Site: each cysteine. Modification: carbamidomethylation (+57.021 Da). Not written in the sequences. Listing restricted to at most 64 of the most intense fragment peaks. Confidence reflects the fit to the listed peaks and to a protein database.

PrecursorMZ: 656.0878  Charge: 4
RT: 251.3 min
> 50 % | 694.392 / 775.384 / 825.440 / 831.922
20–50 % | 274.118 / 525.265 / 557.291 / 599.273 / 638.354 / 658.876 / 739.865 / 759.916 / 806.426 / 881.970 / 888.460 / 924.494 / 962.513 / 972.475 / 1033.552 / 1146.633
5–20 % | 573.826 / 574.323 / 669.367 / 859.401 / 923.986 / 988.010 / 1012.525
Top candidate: VAGADANPYLMMAAVLAGVHHGLTNK
Estimated confidence: 90%
Other possibilities: none found
Modifications: none
Monoisotopic mass: 2620.3254 Da
Backbone bonds with an ion: 11 of 25
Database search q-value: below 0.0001
Protein match: Glutamylpolyamine synthetase (spuI, Q88CJ6)
Observed mass: 2620.322 Da
Fragment matches: {"y11^2+": 573.83, "y11^2+ M+1": 574.32, "b7": 599.27, "y13^2+": 658.88, "y6": 669.37, "y14^2+": 694.39, "y15^2+": 759.92, "y7": 806.43, "y16^2+": 825.44, "b9": 859.40, "y17^2+": 881.97, "y8-NH3": 888.46, "y9": 962.51, "b10": 972.48, "y10": 1033.55, "y11": 1146.63}

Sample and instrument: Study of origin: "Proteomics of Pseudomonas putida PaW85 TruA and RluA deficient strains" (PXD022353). The biological material was derived from Pseudomonas putida KT2440. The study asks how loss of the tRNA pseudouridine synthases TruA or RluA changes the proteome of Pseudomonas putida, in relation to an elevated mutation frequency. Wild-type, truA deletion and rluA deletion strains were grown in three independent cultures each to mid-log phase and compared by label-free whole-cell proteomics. Conditions of this sample: strain: PaW85 (KT2440 isogenic); material: whole cells; genotype: rluA deletion; medium: M9 glucose + casamino acids; time: mid-log phase. Proteolysis: trypsin. Measurements were performed with LTQ Orbitrap XL as the instrument.